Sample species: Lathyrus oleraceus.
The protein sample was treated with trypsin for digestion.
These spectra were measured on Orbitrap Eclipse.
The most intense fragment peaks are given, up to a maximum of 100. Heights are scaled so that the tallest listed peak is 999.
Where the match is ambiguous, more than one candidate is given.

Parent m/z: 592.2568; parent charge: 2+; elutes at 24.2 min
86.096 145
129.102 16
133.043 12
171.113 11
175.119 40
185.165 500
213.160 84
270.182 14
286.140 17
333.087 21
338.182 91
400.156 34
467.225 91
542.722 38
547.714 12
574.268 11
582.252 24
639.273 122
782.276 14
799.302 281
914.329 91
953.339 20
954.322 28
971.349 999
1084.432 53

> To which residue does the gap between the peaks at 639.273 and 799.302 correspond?
They sit 160.029 apart, and that matches cysteine (C) with carbamidomethylation (residue mass 160.031).

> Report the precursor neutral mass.
Take the m/z, subtract 1.00728, multiply what remains by 2, and you get 1182.499 Da.

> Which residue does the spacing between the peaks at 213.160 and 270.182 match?
Between the peaks lies a gap of 57.022, matching glycine (G), for which the residue mass is 57.021.

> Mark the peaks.
y1 at 175.119, y2 at 338.182, y3 at 467.225, y4 at 582.252, y5 at 639.273, y6 at 799.302, y6++ at 400.156, y7 at 914.329, y8 at 971.349, y9 at 1084.432, y9++ at 542.722, b2 at 213.160, b3 at 270.182, y6-NH3 at 782.276, y8-H2O at 953.339, y8-NH3 at 954.322, a2 at 185.165, IG internal at 171.113, IGD internal at 286.140, GDC[Carbamidomethyl] internal at 333.087, imm. L/I at 86.096, imm. C(cam) at 133.043

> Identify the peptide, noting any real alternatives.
{"VIGDC[Carbamidomethyl]GDEYR": "99%"}

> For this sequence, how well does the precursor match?
The error is +1.3 ppm relative to the theoretical m/z of 592.2560.

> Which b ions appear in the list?
b2 and b3.

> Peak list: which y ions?
y1, y2, y3, y4, y5, y6, y7, y8 and y9.

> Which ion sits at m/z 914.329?
The peak at m/z 914.329 is assigned to y7, which represents the last 7 residues (DCGDEYR), charge 1+.